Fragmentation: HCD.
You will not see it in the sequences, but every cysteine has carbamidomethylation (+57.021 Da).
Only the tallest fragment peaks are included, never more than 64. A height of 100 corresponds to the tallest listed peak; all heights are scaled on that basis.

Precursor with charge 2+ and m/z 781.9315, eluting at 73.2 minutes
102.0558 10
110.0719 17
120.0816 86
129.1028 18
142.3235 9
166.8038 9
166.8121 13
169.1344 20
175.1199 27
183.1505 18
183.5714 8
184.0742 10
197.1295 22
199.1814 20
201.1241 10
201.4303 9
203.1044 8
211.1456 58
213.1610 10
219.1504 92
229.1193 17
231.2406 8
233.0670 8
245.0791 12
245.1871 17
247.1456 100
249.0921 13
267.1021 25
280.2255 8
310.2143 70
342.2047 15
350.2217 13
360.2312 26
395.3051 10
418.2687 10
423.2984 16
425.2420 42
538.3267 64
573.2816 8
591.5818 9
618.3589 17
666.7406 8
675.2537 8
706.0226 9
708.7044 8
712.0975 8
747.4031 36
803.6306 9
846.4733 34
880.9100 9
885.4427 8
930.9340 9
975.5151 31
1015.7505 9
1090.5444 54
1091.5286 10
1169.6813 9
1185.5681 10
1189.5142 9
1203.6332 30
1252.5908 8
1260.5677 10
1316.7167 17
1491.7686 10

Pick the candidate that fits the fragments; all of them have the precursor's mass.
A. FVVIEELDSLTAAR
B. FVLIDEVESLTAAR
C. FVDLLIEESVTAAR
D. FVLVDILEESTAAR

Candidate B. Per candidate, the matched b and y ions number 6 for A, 10 for B, 4 for C and 5 for D.

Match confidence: 99%
Ion assignments: y(1)+ = 175.1199 | y(6)+ = 618.3589 | y(7)+ = 747.4031 | y(8)+ = 846.4733 | y(9)+ = 975.5151 | y(10)+ = 1090.5444 | y(11)+ = 1203.6332 | y(12)+ = 1316.7167 | b(2)+ = 247.1456 | b(3)+ = 360.2312 | a(2)+ = 219.1504 | internal SL = 201.1241 | internal VL = 213.1610 | internal ID = 229.1193 | internal DE = 245.0791 | internal LID = 342.2047 | imm E = 102.0558 | imm F = 120.0816